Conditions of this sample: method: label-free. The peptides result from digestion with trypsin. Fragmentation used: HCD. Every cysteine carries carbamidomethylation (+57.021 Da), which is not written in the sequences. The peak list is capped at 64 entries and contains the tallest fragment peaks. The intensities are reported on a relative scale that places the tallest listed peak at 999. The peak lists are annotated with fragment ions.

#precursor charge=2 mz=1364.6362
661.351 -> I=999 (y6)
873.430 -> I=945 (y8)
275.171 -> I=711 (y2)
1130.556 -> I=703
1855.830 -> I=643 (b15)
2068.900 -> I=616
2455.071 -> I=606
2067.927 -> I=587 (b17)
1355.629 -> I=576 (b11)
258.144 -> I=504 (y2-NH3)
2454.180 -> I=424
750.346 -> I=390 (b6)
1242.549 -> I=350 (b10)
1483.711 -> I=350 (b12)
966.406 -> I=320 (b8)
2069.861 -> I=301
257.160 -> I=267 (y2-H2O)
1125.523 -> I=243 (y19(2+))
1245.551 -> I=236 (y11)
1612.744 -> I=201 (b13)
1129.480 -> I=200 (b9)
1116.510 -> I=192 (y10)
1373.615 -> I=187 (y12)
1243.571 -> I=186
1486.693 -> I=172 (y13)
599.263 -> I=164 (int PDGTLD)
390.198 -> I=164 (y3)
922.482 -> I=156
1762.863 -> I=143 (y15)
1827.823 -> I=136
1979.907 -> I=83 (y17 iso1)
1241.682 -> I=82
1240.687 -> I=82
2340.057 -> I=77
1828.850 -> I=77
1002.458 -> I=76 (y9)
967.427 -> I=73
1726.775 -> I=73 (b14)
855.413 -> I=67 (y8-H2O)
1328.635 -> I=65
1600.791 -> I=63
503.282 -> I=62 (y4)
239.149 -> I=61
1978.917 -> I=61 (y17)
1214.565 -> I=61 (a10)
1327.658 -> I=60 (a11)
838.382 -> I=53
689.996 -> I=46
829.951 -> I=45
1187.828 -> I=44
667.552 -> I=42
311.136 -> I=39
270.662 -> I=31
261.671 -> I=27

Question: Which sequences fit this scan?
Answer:
#1 SYIDRDSEYLLQENEPDGTLDQK 99%

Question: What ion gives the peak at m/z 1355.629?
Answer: m/z: 1355.629 | Ion: b11 | Description: the first 11 residues (SYIDRDSEYLL), charge 1+

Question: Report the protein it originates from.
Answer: ATP-dependent DNA/RNA helicase DHX36 (DHX36, Q9H2U1), residues 161 to 183.

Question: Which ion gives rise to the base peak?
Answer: m/z 661.351 is identified as y6, representing the last 6 residues (GTLDQK), charge 1+.